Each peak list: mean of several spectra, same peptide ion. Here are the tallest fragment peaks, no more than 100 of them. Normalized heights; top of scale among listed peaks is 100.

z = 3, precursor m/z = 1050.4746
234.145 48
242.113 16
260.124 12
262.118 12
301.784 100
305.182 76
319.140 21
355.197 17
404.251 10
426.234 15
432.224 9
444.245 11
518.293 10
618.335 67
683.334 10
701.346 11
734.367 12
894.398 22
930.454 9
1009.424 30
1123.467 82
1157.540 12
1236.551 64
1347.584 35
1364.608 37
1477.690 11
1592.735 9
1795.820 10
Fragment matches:
234.145  y2
242.113  b3-H2O
260.124  b3
262.118  int FN
305.182  y3
319.140  int GFN
355.197  b4-H2O
404.251  y4
426.234  b5-H2O
432.224  int GFNI
444.245  b5
518.293  y5
683.334  b7-H2O
701.346  b7
734.367  y7
894.398  y8
930.454  b10
1009.424  y9
1123.467  y10
1157.540  b13-H3PO4
1236.551  y11
1347.584  y12-NH3
1364.608  y12
1477.690  y13
1795.820  y16
Match: TASLAQEGATSS(+79.97)AVGFNIQLNDC(+57.02)DTNVASK
Reliability: 45%
Other candidates: TASLAQEGATS(+79.97)SAVGFNIQLNDC(+57.02)DTNVASK (35%); TASLAQEGAT(+79.97)SSAVGFNIQLNDC(+57.02)DTNVASK (20%)
Taxon: Escherichia coli

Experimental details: The sample comes from Escherichia coli. The fragments were produced by HCD.